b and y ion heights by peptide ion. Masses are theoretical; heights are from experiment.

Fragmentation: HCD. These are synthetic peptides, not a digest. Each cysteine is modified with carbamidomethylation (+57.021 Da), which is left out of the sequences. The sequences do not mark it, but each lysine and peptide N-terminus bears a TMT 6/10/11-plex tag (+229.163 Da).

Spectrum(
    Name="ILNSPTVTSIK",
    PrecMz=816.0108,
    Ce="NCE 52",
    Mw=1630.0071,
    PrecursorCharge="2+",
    mass=[343.254,376.276,456.338,489.360,570.381,576.392,657.413,677.440,855.514],
    y=[100.0,29.0,30.0,5.0,21.0,6.0,8.0,4.0,2.0],
    annotation=["b1+","y1+","b2+","y2+","b3+","y3+","b4+","y4+","b6+"]
)

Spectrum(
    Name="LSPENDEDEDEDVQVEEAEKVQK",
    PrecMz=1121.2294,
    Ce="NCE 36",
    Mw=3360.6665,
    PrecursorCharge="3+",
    mass=[343.254,376.276,430.286,480.834,504.334,545.355,580.874,603.403,645.395,656.382,709.916,759.451,770.425,823.480,873.014,885.452,960.661,995.049,1014.494,1052.562,1089.703,1117.084,1129.521,1160.740,1239.118,1258.564,1289.783,1373.591,1380.143,1418.826,1466.701,1502.633,1510.217,1517.894,1617.660,1716.729],
    y=[45.7,100.0,67.9,12.3,34.6,9.9,18.5,33.3,13.6,24.7,16.1,19.8,19.8,14.8,39.5,51.9,23.5,16.1,30.9,11.1,14.8,16.1,53.1,29.6,8.6,24.7,22.2,30.9,14.8,34.6,21.0,7.4,16.1,16.1,42.0,14.8],
    annotation=["b1+","y1+","b2+","y4++","y2+","y5++","y6++","y3+","y7++","b4+","y8++","y9++","b5+","y10++","y11++","b6+","y4+","y13++","b7+","y14++","y5+","y15++","b8+","y6+","y17++","b9+","y7+","b10+","b20++","y8+","y21++","b11+","y22++","y9+","b12+","b13+"]
)

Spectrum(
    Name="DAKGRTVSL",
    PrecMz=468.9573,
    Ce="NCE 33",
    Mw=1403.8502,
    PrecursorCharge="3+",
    mass=[132.102,219.134,345.197,387.250,415.760,419.250,493.811,495.319,530.837,544.335,593.869,632.373,637.385],
    y=[26.0,63.6,46.8,33.8,14.3,5.2,9.1,9.1,100.0,5.2,3.9,2.6,3.9],
    annotation=["y1+","y2+","b1+","b3++","b4++","y4+","b5++","y7++","y8++","b6++","b7++","y6+","b8++"]
)

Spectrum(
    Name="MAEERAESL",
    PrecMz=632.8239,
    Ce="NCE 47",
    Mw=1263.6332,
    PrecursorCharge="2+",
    mass=[132.102,219.134,361.211,423.721,432.248,459.239,523.761,561.290,567.277,575.315,690.333,704.357,833.400,904.437],
    y=[51.0,57.0,100.0,24.0,91.0,5.0,6.0,99.0,2.0,20.0,41.0,23.0,3.0,9.0],
    annotation=["y1+","y2+","b1+","b5++","b2+","b6++","b7++","b3+","b8++","y5+","b4+","y6+","y7+","y8+"]
)

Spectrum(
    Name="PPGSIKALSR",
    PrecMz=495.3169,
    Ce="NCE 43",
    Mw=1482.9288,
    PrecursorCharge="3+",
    mass=[175.119,262.151,327.223,375.235,402.269,446.272,458.811,481.297,502.327,519.839,530.837,555.358,568.329,579.364,611.900,655.416,681.413,803.530,1003.646,1060.668,1157.720],
    y=[100.0,11.0,7.0,12.0,4.0,14.0,4.0,13.0,4.0,63.0,11.0,53.0,39.0,81.0,12.0,26.0,9.0,3.0,7.0,8.0,55.0],
    annotation=["y1+","y2+","b1+","y3+","y5++","y4+","y6++","b3+","y7++","b6++","y8++","b7++","b4+","y9++","b8++","b9++","b5+","y5+","y7+","y8+","y9+"]
)

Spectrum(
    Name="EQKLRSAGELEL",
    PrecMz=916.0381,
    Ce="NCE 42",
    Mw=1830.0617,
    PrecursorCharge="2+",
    mass=[132.102,261.145,359.213,487.271,600.877,636.395,664.906,729.427,736.935,785.969,844.529,850.491,874.463,957.613,987.547,1344.805,1472.863],
    y=[11.0,5.0,67.0,35.0,13.0,6.0,17.0,100.0,11.0,16.0,19.0,28.0,22.0,15.0,13.0,10.0,14.0],
    annotation=["y1+","y2+","b1+","b2+","b6++","b7++","b8++","b9++","y11++","b10++","b3+","b11++","y8+","b4+","y9+","y10+","y11+"]
)